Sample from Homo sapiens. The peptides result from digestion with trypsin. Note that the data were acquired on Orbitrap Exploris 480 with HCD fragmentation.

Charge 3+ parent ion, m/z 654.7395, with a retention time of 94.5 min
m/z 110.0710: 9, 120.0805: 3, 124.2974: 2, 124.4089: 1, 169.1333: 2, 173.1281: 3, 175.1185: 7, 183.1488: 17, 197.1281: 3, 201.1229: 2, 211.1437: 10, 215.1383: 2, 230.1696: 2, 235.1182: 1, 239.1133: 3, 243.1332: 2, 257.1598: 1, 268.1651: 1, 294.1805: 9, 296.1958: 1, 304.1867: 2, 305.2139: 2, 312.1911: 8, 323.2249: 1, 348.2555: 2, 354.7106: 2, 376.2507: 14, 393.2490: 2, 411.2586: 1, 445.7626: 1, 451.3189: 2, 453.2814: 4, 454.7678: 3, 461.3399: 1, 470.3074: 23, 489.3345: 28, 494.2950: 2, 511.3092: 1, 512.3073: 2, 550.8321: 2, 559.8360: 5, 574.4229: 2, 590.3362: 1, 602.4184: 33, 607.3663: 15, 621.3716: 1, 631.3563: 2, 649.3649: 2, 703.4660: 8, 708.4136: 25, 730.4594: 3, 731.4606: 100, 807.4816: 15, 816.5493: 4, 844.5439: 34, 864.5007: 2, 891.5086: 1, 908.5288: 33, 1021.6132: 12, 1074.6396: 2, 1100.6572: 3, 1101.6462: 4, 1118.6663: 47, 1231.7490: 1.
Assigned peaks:
m/z 175.1185: y1
m/z 470.3074: y4
m/z 607.3663: y5
m/z 304.1867: y5++
m/z 708.4136: y6
m/z 354.7106: y6++
m/z 807.4816: y7
m/z 908.5288: y8
m/z 454.7678: y8++
m/z 1021.6132: y9
m/z 511.3092: y9++
m/z 1118.6663: y10
m/z 559.8360: y10++
m/z 1231.7490: y11
m/z 376.2507: b1
m/z 489.3345: b2
m/z 602.4184: b3
m/z 731.4606: b4
m/z 844.5439: b5
m/z 257.1598: y2-NH3
m/z 453.2814: y4-NH3
m/z 590.3362: y5-NH3
m/z 891.5086: y8-NH3
m/z 445.7626: y8-H2O++
m/z 1100.6572: y10-H2O
m/z 1101.6462: y10-NH3
m/z 550.8321: y10-H2O++
m/z 348.2555: a1
m/z 461.3399: a2
m/z 574.4229: a3
m/z 703.4660: a4
m/z 816.5493: a5
m/z 169.1333: internal PV-CO
m/z 173.1281: internal TV-CO
m/z 183.1488: internal IP-CO
m/z 197.1281: internal PV
m/z 201.1229: internal TV
m/z 211.1437: internal IP
m/z 215.1383: internal LT
m/z 235.1182: internal HP
m/z 239.1133: internal TH
m/z 243.1332: internal LE
m/z 294.1805: internal PLT-H2O
m/z 296.1958: internal PVV
m/z 312.1911: internal PLT
m/z 411.2586: internal PLTV
m/z 512.3073: internal PLTVT
m/z 649.3649: internal PLTVTH
m/z 110.0710: immonium H
m/z 305.2139: cleaved tag
Likeliest peptide: [+304.2071]-ALLEIPLTVTHPVVR [99%]
Modifications: a TMTpro tag on the N-terminus; Monoisotopic mass: 1961.1998 Da; Error: -1.6 ppm; Explained intensity: 95%; Species: Homo sapiens; Precursor neutral mass: 1961.197 Da; Specificity: one end was not made by the enzyme